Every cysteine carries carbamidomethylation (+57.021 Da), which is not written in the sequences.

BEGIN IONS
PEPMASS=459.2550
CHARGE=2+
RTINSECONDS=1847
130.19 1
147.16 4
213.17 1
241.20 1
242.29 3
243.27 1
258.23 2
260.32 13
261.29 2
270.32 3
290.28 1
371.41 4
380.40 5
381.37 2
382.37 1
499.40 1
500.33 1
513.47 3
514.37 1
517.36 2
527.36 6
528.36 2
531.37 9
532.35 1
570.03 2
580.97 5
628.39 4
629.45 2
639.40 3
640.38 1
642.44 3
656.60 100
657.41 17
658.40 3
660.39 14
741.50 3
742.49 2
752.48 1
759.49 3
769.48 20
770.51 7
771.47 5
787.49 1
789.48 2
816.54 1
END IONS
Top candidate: TGVELRDK, probability 99%
PTMs: none
Elemental formula: C38H68N12O14
Monoisotopic mass: 916.4978 Da
Share of listed intensity explained: 66%
Backbone bonds with an ion: 6 of 7
Observed mass: 916.495 Da
What each peak is: 147.16 y1 | 380.40 y6++ | 500.33 b5 | 513.47 y4-H2O | 531.37 y4 | 532.35 y4 M+1 | 628.39 a6 | 639.40 b6-NH3 | 640.38 b6-NH3 M+1 | 642.44 y5-H2O | 656.60 b6 | 657.41 b6 M+1 | 660.39 y5 | 741.50 y6-H2O | 759.49 y6 | 771.47 b7

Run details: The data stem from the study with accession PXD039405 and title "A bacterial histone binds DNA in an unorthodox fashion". Sample details: organism: Bdellovibrio bacteriovorus; material: cells; extract: sucrose gradient top fraction (soluble cytosolic proteins); method: LTQ Orbitrap Velos, CID, 120 min stepped gradient. The protein sample was treated with trypsin for digestion. Fragmentation was done with CID. MS2 resolution: low (0.5 m/z tolerance).